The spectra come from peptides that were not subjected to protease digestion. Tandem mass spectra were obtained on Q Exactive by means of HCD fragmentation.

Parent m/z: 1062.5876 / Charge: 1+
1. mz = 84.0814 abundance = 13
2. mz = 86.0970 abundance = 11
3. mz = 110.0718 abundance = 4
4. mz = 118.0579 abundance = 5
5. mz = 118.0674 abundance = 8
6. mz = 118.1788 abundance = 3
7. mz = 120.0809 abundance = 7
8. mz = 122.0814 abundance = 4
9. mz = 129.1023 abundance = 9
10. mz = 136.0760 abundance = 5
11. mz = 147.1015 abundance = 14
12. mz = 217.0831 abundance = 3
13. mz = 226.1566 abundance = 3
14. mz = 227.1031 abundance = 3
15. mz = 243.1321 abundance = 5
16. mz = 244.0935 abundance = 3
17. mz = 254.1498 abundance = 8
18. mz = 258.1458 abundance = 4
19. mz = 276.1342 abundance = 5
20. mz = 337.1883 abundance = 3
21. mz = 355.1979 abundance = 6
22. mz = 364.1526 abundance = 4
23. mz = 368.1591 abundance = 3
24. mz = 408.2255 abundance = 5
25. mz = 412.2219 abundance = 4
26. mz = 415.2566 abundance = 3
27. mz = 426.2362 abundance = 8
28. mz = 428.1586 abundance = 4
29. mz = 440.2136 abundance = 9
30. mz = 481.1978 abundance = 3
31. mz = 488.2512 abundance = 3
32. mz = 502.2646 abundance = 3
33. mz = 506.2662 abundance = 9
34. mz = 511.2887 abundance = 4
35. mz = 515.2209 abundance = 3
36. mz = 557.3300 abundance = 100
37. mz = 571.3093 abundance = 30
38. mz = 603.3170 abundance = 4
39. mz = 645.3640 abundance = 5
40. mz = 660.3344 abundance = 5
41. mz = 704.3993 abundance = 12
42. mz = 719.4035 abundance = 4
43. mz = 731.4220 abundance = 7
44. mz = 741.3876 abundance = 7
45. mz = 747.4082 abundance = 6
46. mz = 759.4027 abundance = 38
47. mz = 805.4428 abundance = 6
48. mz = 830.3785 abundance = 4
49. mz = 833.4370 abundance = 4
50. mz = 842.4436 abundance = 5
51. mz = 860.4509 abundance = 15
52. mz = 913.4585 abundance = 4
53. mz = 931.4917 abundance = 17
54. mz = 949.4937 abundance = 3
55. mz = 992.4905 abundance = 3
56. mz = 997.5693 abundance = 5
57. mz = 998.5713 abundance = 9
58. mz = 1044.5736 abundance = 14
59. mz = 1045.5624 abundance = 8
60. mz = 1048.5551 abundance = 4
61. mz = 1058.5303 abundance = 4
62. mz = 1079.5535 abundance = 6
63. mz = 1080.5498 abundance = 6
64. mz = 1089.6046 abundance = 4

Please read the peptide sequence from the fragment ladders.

Given a precursor m/z of 1062.5876 and a charge of 1+, the neutral mass equals 1061.580 Da.

y-ion ladder, read starting at the C-terminus, from H2O plus a proton (19.018):
y? 557.3300: +538.3122 = residues not identified by this step
y? 704.3993: +147.0693 = F
y? 805.4428: +101.0435 = T
Subtract the last y ion from the whole peptide (MH+): 257.14 = a gap (could be E + K, or R + T, in either order)

b series, N-terminal end first, starting from the mass of a proton (1.007):
b2 258.1458: +257.1385 = a gap (could be E + K, or R + T, in either order)
b4 506.2662: +248.1204 = a gap (could be F + T, in either order)
b5 603.3170: +97.0508 = P
b6 660.3344: +57.0174 = G
b7 759.4027: +99.0683 = V
b8 860.4509: +101.0482 = T
b9 931.4917: +71.0408 = A
Between the last b ion and the whole peptide (MH+ - H2O): 113.09 = L/I

Sequence with mass gaps: [257.1385]TFPGVTAL. L is written for L/I.

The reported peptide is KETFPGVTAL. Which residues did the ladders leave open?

257.1385: KE, 257.138 by calculation
Total: 1061.576 Da calculated, 1061.580 Da from the precursor.

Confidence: very high
Annotated peaks:
* 84.0814 = Imm-K-17
* 86.0970 = Imm-L/I
* 120.0809 = Imm-F
* 254.1498 = internal PGV
* 258.1458 = b2
* 355.1979 = internal PGVT
* 426.2362 = internal PGVTA
* 506.2662 = b4
* 557.3300 = y6
* 603.3170 = b5
* 660.3344 = b6
* 704.3993 = y7
* 741.3876 = b7-18
* 759.4027 = b7
* 805.4428 = y8
* 842.4436 = b8-18
* 860.4509 = b8
* 931.4917 = b9
* 1044.5736 = precursor-18
* 1045.5624 = precursor-17